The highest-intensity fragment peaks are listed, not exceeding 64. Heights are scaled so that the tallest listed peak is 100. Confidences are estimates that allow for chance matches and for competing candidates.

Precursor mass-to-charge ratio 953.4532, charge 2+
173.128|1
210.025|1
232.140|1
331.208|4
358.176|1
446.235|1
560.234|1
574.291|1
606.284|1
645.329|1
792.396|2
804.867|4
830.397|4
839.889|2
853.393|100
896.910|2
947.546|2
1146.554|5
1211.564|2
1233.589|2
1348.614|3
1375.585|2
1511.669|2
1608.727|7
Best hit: LSPPYS[+27.9949]SPQEFAQDVGR, 0.85 or anything else, 0.15
Modifications: formylation on S6
Formula: C84H124N22O29
Theoretical neutral mass: 1904.8905 Da
Precursor error: +0.7 ppm
Bonds covered: 13 of 16
Organism: Homo sapiens
Annotated peaks:
- y2, 232.140
- y3, 331.208
- y4, 446.235
- y5, 574.291
- y6, 645.329
- y7, 792.396
- y10, 1146.554
- y11, 1233.589
- y12, 1348.614
- y13, 1511.669
- y14, 1608.727
- y14^2, 804.867
- y15^2, 853.393
- y16^2, 896.910
- a2, 173.128
- PPY internal, 358.176
- PPYS[+27.9949]S internal, 560.234

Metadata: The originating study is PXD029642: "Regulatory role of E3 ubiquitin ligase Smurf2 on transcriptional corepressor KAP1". Origin (species): Homo sapiens. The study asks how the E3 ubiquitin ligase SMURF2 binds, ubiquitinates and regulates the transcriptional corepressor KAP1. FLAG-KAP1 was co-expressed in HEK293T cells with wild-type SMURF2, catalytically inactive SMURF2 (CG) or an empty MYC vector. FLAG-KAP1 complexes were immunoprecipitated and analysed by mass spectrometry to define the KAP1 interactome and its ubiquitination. Digestion: trypsin. How were the spectra acquired? On Q Exactive, using HCD.